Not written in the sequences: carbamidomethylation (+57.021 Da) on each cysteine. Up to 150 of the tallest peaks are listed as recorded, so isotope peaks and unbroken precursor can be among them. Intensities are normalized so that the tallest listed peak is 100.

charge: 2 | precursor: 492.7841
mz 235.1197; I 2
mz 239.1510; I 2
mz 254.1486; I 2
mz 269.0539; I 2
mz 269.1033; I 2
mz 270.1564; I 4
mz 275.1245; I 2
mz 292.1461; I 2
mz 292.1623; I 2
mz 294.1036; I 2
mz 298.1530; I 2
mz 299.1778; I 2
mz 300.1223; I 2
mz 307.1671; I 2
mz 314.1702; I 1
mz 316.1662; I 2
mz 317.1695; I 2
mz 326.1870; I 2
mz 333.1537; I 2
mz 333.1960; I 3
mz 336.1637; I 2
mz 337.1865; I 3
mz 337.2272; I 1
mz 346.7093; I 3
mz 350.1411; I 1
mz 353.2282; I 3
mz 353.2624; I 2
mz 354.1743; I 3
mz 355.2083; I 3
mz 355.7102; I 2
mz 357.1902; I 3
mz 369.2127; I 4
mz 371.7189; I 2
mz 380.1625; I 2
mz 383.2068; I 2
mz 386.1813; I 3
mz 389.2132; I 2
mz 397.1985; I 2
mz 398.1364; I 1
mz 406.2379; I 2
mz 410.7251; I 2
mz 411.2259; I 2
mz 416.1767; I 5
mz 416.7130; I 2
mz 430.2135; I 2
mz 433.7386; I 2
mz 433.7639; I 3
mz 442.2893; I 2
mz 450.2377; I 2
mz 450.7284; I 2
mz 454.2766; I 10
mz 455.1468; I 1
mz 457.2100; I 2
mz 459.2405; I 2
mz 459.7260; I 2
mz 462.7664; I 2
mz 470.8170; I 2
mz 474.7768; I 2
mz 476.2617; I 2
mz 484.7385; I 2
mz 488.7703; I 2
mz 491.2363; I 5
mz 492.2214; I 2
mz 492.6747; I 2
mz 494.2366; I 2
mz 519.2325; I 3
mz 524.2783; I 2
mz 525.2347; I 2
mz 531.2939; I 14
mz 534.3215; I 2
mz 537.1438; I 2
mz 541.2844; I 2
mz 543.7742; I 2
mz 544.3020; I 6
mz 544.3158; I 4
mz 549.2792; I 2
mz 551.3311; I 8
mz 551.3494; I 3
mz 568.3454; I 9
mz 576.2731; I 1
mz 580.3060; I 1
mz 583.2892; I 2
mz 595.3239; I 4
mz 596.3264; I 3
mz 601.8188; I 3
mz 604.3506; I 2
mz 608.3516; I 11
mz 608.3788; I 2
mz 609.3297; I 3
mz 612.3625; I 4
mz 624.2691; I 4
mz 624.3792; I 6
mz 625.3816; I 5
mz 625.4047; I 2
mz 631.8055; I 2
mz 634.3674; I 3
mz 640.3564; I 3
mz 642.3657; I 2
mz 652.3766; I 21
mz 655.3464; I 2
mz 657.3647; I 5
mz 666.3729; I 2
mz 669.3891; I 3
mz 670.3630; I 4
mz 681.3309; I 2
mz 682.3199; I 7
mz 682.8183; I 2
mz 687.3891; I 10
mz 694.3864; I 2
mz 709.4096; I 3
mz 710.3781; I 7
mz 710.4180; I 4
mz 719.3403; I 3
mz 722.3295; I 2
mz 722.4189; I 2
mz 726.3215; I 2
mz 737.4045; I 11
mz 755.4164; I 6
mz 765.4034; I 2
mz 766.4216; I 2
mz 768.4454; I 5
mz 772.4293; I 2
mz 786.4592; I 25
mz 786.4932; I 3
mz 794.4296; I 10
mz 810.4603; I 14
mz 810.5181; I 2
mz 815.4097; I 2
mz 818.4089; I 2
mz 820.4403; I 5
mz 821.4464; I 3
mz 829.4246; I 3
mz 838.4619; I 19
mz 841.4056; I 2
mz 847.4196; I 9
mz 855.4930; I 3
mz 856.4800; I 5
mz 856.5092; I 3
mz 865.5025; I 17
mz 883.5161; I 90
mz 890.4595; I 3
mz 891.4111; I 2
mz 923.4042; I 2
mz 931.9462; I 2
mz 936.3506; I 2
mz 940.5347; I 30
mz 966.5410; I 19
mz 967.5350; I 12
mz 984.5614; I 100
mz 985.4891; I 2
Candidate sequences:
#1 TPVRPTWK (prob. 99%)
Formula: C46H73N13O11 | Explained intensity: 49% | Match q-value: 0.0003 | Taxon: Caulobacter vibrioides | Peptide ends: one end was not made by the enzyme
Peak assignments:
- 316.1662: y2-NH3+
- 333.1960: y2+
- 353.2282: PVR internal
- 355.2083: RPT internal
- 410.7251: b7-H2O++
- 411.2259: b7-H2O++ M+1
- 454.2766: b4+
- 531.2939: y4+
- 551.3311: b5+
- 624.3792: a6+
- 625.3816: a6+ M+1
- 634.3674: b6-H2O+
- 652.3766: b6+
- 669.3891: y5-H2O+
- 670.3630: y5-NH3+
- 687.3891: y5+
- 768.4454: y6-H2O+
- 786.4592: y6+
- 810.4603: a7+
- 820.4403: b7-H2O+
- 821.4464: b7-H2O+ M+1
- 838.4619: b7+
- 865.5025: y7-H2O+
- 883.5161: y7+
- 984.5614: precursor+

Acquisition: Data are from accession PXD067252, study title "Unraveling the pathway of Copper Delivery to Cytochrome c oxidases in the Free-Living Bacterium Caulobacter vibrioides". Species sampled: Caulobacter vibrioides NA1000. Experimental condition: strain: NA1000; material: whole cells. Peptides were generated by digestion with trypsin. MS/MS acquired on timsTOF Pro.